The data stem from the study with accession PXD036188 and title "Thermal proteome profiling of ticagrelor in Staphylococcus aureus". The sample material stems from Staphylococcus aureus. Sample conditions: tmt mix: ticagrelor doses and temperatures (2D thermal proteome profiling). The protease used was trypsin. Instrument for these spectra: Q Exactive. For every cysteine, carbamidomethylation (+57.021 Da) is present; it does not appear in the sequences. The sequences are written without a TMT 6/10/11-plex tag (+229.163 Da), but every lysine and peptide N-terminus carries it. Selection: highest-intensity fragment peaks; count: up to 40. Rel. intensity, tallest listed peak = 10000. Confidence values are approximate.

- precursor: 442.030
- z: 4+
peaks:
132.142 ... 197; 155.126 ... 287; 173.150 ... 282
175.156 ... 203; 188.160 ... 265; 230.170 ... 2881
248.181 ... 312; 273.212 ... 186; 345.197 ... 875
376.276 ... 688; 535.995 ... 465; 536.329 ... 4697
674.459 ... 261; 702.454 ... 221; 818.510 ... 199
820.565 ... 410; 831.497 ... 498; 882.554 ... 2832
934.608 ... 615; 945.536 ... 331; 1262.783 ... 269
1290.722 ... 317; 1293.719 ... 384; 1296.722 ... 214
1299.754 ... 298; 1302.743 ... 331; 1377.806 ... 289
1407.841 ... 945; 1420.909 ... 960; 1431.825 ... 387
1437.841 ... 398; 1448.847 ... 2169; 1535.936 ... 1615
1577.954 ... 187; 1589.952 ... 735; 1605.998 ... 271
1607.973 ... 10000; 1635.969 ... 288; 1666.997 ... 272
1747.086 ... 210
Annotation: 230.170 intact tag | 345.197 b1+ | 376.276 y1+ | 674.459 a2+ | 702.454 b2+ | 820.565 y3+ | 831.497 b3+ | 934.608 y4+ | 945.536 b4+ | 1420.909 y6+
Candidate: DKENSKK
Est. probability: 90%
Modified residues: only the fixed ones
Formula: C66[13C]16H141N15[15N]4O22
Monoisotopic mass: 1764.0917 Da
Order not fixed by the main ion series: S5-K6